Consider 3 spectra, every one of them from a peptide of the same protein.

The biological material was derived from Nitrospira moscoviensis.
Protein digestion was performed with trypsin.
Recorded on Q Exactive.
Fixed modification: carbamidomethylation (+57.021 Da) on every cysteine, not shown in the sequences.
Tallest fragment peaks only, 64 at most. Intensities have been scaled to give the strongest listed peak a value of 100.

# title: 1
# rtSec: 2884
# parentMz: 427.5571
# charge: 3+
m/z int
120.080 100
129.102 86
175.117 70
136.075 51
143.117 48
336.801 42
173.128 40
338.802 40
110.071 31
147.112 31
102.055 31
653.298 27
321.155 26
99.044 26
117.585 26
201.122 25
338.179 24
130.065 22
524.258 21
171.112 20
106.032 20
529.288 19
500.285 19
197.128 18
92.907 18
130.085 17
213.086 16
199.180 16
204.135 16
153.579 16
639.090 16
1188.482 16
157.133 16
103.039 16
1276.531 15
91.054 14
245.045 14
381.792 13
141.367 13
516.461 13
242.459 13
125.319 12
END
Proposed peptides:
- GLKETVEWYR: 99%
Annotated peaks: y1 = 175.117 | y2 = 338.179 | y3 = 524.258 | y4 = 653.298 | b2 = 171.112 | b5 = 529.288 | y2-17 = 321.155 | a2 = 143.117 | imm E = 102.055 | imm Y = 136.075

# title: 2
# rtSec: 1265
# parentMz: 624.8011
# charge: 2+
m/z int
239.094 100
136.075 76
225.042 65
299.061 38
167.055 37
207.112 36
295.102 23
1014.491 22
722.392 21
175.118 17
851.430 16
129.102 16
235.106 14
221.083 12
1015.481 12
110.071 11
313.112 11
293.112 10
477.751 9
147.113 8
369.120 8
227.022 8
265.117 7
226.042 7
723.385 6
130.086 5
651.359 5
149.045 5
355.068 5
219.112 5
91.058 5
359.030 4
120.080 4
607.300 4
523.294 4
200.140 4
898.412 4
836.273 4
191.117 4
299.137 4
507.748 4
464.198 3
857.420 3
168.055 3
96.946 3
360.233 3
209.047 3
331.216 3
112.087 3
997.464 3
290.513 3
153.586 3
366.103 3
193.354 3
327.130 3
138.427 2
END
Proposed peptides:
- AYYEAQYGKR: 99%
Annotated peaks: y1 = 175.118 | y3 = 360.233 | y4 = 523.294 | y5 = 651.359 | y6 = 722.392 | y7 = 851.430 | y8 = 1014.491 | y8^2 = 507.748 | b2 = 235.106 | y8-17 = 997.464 | a2 = 207.112 | imm R-17 = 112.087 | imm Y = 136.075

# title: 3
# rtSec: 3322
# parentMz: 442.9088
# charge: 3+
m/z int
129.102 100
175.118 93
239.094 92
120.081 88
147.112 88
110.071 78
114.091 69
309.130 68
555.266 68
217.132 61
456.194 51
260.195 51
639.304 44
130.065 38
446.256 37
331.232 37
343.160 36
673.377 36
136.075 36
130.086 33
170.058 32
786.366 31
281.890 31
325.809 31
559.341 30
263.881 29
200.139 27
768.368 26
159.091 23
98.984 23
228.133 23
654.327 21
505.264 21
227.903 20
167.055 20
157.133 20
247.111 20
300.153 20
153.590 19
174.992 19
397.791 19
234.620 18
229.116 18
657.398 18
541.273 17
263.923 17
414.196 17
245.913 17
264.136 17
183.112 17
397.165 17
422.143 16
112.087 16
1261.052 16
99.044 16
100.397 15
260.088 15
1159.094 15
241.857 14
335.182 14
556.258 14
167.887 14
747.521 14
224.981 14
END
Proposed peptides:
- NGHFVVNLDALK: 99%
Annotated peaks: y1 = 147.112 | y2 = 260.195 | y3 = 331.232 | y4 = 446.256 | y5 = 559.341 | y6 = 673.377 | b3 = 309.130 | b4 = 456.194 | b5 = 555.266 | b6 = 654.327 | b7 = 768.368 | y1-18 = 129.102 | y1-17 = 130.086 | int. LDA = 300.153 | int. NLD = 343.160 | int. NLDA = 414.196 | imm H = 110.071 | imm F = 120.081

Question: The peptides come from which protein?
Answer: dTDP-glucose 4,6-dehydratase (rmlB, A0A0K2GGY4).

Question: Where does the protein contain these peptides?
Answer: NGHFVVNLDALK (23-34), GLKETVEWYR (298-307), AYYEAQYGKR (323-332).

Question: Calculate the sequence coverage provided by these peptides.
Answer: 32 of 341 residues; coverage 9%.